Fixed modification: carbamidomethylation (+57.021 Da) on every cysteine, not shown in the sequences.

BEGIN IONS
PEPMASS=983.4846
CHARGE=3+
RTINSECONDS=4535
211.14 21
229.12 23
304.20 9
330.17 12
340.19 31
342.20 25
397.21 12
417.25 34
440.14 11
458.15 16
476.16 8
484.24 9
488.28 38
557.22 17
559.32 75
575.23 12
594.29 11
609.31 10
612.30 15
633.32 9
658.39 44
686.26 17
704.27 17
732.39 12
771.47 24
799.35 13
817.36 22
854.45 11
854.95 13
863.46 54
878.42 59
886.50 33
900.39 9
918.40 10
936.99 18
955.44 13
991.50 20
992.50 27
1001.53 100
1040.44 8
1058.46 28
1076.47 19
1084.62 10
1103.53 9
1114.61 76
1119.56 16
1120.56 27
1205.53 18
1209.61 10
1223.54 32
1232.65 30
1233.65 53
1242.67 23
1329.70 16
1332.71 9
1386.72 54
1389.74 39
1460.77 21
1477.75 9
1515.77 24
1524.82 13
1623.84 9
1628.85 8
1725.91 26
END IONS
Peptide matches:
* EGSSDVEITSAFPLEGSQLN[Deamidated]DLVAALER	0.99
PTMs: deamidation on N20 | Intensity explained: 70% | Bond coverage: 20 of 27 | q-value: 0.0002 | Stretches of unproven order: E1-D5, S10-A11, L26-R28
Explained peaks: 1001.53 [y9+], 1114.61 [y10+], 559.32 [y5+], 863.46 [y16++], 1386.72 [y13+], 658.39 [y6+], 488.28 [y4+], 417.25 [y3+], 886.50 [y8+], 1223.54 [b12+], 340.19 [int PLE], 1058.46 [b11-H2O+], 1725.91 [y16+], 342.20 [int VEI], 771.47 [y7+], 1515.77 [y14+], 1242.67 [y11+], 229.12 [int VE], 817.36 [b8+], 211.14 [int PL], 1076.47 [b11+], 1205.53 [b12-H2O+], 936.99 [y17++], 686.26 [b7-H2O+], 557.22 [b6-H2O+], 704.27 [b7+], 1329.70 [y12+], 458.15 [b5-H2O+], 612.30 [int PLEGSQ], 799.35 [b8-H2O+], 854.95 [y16-NH3++], 397.21 [int PLEG], 575.23 [b6+], 854.45 [y16-H2O++], 918.40 [b9+], 900.39 [b9-H2O+], 484.24 [int PLEGS], 476.16 [b5+], 1628.85 [y15+]

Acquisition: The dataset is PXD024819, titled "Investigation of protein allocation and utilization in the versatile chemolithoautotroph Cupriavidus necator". The sample was taken from Cupriavidus necator H16. The sample: strain: H16 (DSM 428); genome: GCA_000009285.2; material: whole cells; setting: chemostat steady state; medium: minimal medium, ammonium limitation (fructose carbon source); dilution rate: 0.20 per hour. Proteolysis: trypsin. Fragmentation: HCD; instrument: Q Exactive HF.